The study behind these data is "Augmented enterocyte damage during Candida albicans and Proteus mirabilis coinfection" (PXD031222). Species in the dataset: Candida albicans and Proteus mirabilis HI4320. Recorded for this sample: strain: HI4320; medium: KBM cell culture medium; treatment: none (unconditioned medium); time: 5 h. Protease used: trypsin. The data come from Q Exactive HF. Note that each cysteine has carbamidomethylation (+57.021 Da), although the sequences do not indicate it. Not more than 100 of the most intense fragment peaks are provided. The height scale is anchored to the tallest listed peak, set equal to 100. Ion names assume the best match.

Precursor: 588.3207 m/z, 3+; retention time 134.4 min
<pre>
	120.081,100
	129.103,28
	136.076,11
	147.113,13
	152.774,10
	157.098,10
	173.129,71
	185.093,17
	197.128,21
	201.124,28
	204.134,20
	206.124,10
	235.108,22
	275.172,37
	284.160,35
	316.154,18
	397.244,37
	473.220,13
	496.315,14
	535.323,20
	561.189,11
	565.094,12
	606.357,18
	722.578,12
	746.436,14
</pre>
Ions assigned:
147.113: y1 +K
204.134: y2 +G
275.172: y3 +A
535.323: y5 +FI
606.357: y6 +A
185.093: b2 +SP
284.160: b3 +V
397.244: b4 +I
496.315: b5 +V
129.103: y1-H2O
157.098: a2
197.128: int. PV
235.108: int. FS
120.081: F immonium
What it could be: {"SPVIVQFSNGGAAFIAGK": "99%"}
Modifications: none; Chemical formula: C81H127N21O23; Error: -0.6 ppm; Intensity explained: 65%; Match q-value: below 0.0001; From protein: Fructose-bisphosphate aldolase (fbaA, B4EUH9); Observed mass: 1761.940 Da; Order not fixed by the main ion series: S1-P2, Q6-A12, F14-I15